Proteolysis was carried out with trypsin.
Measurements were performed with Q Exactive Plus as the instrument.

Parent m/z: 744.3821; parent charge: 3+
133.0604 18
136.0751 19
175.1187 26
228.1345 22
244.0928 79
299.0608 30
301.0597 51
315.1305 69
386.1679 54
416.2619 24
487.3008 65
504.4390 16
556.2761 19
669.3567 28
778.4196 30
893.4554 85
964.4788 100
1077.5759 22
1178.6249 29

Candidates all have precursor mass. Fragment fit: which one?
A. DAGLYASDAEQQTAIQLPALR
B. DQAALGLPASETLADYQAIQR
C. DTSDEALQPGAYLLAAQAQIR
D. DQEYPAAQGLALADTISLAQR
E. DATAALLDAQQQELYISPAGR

Best fit: B

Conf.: 99%
Assignments: {"964.48": "y8", "893.46": "y7", "244.09": "b2", "315.13": "b3", "487.30": "y4", "386.17": "b4", "778.42": "y6", "1178.62": "y10", "669.36": "b7", "175.12": "y1", "416.26": "y3", "1077.58": "y9", "136.08": "Y immonium", "556.28": "b6"}